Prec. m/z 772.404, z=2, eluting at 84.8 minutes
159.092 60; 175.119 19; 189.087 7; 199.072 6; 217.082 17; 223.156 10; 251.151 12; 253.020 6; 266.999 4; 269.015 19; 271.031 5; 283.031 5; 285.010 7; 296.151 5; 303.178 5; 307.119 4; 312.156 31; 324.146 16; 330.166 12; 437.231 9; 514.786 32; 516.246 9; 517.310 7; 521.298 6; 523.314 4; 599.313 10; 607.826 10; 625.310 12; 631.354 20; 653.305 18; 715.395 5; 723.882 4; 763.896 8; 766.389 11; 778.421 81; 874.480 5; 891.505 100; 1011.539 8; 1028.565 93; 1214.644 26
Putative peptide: DTLWHLFNTLQR - very strong
Mods: none
Matched intensity: 90%
Backbone bonds with an ion: 9 of 11
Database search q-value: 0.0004
Source protein: Mitochondrial antiviral-signaling protein (MAVS, Q7Z434)
Neutral mass: 1542.793 Da
Order taken from the database: D1-T2, T9-L10
Peaks accounted for: {"y1+": 175.119, "y2+": 303.178, "y4+": 517.310, "y5+": 631.354, "y6+": 778.421, "y7+": 891.505, "y8+": 1028.565, "y8++": 514.786, "y9+": 1214.644, "y9++": 607.826, "b2+": 217.082, "b3+": 330.166, "b4+": 516.246, "b5+": 653.305, "b6+": 766.389, "y7-NH3+": 874.480, "y8-NH3+": 1011.539, "y9-NH3++": 599.313, "b2-H2O+": 199.072, "b3-H2O+": 312.156, "a2+": 189.087, "a5+": 625.310, "precursor-NH3++": 763.896, "internal HL-CO": 223.156, "internal HL": 251.151, "internal WH-CO": 296.151, "internal WH": 324.146, "internal LWH": 437.231, "immonium W": 159.092}

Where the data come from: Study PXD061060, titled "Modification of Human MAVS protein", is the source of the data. Sample organism: Homo sapiens. Sample details: strain: HEK293; material: immunoprecipitated MAVS protein gel band; genotype: MAVS overexpression (plasmid transfection); time: 24 h after transfection; extract: MAVS immunoprecipitation, in-gel trypsin digest. enzyme=trypsin. The fragmentation method was HCD, and the measurements were made on Orbitrap Exploris 480.